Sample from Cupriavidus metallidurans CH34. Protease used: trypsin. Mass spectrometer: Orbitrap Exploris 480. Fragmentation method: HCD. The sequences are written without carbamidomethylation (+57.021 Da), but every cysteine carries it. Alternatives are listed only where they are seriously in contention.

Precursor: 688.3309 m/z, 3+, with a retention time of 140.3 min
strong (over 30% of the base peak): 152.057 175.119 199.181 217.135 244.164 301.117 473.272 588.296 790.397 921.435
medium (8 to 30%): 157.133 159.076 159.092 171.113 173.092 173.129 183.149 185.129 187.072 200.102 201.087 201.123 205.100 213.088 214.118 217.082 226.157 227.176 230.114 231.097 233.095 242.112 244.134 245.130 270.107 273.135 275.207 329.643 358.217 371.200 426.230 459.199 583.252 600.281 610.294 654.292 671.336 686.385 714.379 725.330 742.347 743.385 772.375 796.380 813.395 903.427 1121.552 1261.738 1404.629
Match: ADNWLAAAESIMTTDTQPK
Confidence: 99%
Close rivals: -
Bond coverage: 11 of 18
Protein match: Arginine biosynthesis bifunctional protein ArgJ (argJ, Q1LIN7)
Residues the ladder does not order: A1-D2, W4-L5, S10-I11, T16-Q17, P18-K19
Peak labels:
790.397: y7
921.435: y8
244.164: y2
473.272: y4
301.117: b3
588.296: y5
217.135: internal IM-CO
185.129: internal LA
725.330: b7-NH3
201.123: internal SI
173.129: internal SI-CO
1121.552: y10
217.082: internal ES
903.427: y8-H2O
187.072: b2
600.281: b5
159.092: immonium W
173.092: internal AE-CO
233.095: internal MT
671.336: y6-H2O
654.292: b6-NH3
583.252: b5-NH3
772.375: y7-H2O
201.087: internal AE
205.100: internal MT-CO
813.395: b8
157.133: internal LA-CO
159.076: a2
742.347: b7
245.130: internal IM
226.157: y2-H2O
214.118: internal AAA
230.114: internal TQ